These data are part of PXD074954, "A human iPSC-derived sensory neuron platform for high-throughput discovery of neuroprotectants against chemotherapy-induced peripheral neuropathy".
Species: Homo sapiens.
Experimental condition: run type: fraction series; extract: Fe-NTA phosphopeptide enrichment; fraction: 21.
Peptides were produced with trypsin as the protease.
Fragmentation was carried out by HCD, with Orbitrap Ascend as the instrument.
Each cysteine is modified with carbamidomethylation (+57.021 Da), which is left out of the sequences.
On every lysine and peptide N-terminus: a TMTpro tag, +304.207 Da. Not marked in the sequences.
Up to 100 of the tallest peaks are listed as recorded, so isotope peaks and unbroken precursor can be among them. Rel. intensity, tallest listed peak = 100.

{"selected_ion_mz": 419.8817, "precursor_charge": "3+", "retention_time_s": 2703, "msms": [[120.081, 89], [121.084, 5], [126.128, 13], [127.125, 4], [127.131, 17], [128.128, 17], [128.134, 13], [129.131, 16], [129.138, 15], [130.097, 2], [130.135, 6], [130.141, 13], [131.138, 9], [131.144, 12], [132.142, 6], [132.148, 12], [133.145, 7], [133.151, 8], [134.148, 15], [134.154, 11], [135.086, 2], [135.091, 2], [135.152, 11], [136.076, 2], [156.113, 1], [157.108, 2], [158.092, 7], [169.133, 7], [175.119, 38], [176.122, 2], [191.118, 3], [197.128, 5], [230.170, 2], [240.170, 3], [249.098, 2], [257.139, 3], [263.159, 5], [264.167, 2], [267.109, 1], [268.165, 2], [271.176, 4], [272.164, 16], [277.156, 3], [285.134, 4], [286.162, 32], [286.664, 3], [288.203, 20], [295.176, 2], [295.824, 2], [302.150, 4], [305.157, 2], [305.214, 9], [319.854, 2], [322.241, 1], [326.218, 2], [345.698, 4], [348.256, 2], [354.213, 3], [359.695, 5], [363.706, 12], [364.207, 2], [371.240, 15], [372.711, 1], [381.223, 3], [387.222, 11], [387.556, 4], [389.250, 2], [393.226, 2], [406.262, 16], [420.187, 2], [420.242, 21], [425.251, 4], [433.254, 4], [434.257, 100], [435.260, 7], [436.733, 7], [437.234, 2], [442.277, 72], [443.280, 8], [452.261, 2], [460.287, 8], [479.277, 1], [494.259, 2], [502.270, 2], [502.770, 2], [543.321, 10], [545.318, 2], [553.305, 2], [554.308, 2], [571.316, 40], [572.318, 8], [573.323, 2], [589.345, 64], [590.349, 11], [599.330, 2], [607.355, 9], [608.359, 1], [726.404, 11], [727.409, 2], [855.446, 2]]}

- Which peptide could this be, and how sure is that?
  EHFAT[+79.9663]IR
Assignment confidence: secure, 99%

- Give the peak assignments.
  434.257,b1
120.081,imm(F)
442.277,y4-H3PO4
589.345,y5-H3PO4
571.316,b2
175.119,y1
286.162,b2++
288.203,y2
128.128,reporter ion
127.131,reporter ion
129.131,reporter ion
406.262,a1
129.138,reporter ion
371.240,y3-H3PO4
134.148,reporter ion
128.134,reporter ion
126.128,reporter ion
130.141,reporter ion
131.144,reporter ion
132.148,reporter ion
363.706,y6-H3PO4++
387.222,precursor-H3PO4+++
135.152,reporter ion
726.404,y6-H3PO4
134.154,reporter ion
590.349,y5-H3PO4 M+1
543.321,a2
131.138,reporter ion
305.214,whole tag
133.151,reporter ion
572.318,b2 M+1
443.280,y4-H3PO4 M+1
158.092,y1-NH3
435.260,b1 M+1
436.733,b5-H3PO4++
133.145,reporter ion
130.135,reporter ion
132.142,reporter ion
359.695,b3++
121.084,imm(F) M+1
127.125,reporter ion
271.176,y2-NH3
387.556,precursor-H3PO4+++ M+1
285.134,int(HF)
257.139,int(HF-CO)
277.156,b2-H2O++
286.664,b2++ M+1
727.409,y6-H3PO4 M+1
437.234,b5-H3PO4++ M+1
553.305,b2-H2O
364.207,y6-H3PO4++ M+1
295.176,y5-H3PO4++
176.122,y1 M+1
157.108,y1-H2O
573.323,b2 M+2

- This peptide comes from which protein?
  Serine/threonine-protein kinase TAO1 (TAOK1, Q7L7X3), residues 436 to 442.

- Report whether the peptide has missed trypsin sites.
  The peptide contains none.